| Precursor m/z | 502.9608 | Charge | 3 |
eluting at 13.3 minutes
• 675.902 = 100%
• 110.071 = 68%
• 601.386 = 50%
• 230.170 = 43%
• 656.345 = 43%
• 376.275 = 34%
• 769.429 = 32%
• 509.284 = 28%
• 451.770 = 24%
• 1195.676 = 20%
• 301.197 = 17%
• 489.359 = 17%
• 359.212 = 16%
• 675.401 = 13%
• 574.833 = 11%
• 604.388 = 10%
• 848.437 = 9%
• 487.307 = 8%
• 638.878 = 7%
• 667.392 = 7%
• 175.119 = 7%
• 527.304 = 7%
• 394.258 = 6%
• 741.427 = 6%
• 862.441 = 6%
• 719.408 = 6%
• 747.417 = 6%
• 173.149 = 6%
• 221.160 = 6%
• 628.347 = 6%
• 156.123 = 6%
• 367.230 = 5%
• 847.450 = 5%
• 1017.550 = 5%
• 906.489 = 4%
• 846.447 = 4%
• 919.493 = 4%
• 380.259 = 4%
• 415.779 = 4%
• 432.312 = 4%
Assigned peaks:
376.275,y1 +K(+229.16)
601.386,y3 +PQ
301.197,y3^2
574.833,y8^2
359.212,b1 +(+229.16)-E
527.304,b3 +PA
656.345,b4 +E
769.429,b5 +L
906.489,b6 +H
487.307,y2-NH3
628.347,a4
110.071,imm(H)
230.170,intact tag
Possible sequences:
1) (+229.16)-EPAELHPQK(+229.16) - almost certain, 99%
Modifications: a TMT 6/10/11-plex tag on the N-terminus and a TMT 6/10/11-plex tag on K9 | Formula: C62[13C]8H113N15[15N]2O19 | Mass error: -0.1 ppm | Matched intensity: 51% | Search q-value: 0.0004 | Stretches of unproven order: P2-A3, P7-Q8

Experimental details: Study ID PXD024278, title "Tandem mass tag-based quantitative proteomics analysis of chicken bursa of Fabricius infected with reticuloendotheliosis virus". The sample material stems from Gallus gallus. The sample: strain: specific-pathogen-free chicken; material: bursa of Fabricius; fraction: 5. enzyme=trypsin. The peptide ions were fragmented by HCD; the mass spectrometer was Q Exactive Plus.